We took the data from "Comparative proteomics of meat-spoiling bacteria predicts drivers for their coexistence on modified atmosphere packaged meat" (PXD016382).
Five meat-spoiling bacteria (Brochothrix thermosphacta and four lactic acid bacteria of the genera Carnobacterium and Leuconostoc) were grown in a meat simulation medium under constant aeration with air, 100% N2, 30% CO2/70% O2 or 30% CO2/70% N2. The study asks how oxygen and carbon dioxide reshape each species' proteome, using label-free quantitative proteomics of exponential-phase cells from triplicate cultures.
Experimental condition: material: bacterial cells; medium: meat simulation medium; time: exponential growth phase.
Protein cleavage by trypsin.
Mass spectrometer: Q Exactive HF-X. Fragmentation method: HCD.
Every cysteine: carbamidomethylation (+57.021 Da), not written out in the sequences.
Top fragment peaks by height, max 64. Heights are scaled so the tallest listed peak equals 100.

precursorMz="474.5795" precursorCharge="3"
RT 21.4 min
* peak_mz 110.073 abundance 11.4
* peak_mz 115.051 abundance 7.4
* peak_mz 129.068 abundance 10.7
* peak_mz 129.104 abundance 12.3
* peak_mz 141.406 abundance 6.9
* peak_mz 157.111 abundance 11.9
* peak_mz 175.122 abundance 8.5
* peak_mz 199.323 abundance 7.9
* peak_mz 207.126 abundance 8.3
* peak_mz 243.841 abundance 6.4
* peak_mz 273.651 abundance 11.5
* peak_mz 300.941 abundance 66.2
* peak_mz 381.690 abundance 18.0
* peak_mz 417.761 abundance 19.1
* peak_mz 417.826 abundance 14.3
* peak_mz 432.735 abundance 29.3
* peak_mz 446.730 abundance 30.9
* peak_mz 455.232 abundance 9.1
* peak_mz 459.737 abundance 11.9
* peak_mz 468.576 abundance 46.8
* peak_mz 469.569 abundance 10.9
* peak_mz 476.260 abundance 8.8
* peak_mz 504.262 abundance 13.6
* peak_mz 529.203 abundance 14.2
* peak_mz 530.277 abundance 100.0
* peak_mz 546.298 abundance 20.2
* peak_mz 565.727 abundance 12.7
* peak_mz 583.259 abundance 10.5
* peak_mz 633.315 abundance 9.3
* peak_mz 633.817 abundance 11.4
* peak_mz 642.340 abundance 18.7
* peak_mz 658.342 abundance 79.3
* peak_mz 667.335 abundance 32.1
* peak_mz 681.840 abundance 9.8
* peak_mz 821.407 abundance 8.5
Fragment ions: 175.122 y(1) +R, 530.277 y(5), 667.335 y(6) +H, 821.407 y(8) +GP, 459.737 y(9)^2 +P, 633.315 y(12)^2 +P[Oxidation]YA, 504.262 b(4), 658.342 b(6) +PG, 446.730 b(8)^2 +PH, 157.111 y(1)-18, 468.576 precursor-18^3, 110.073 H immonium, 633.817 y(12)^2+i
Best hit: RP[Oxidation]YAPGPHGPNSR (confidence 0.70) / other (confidence 0.30)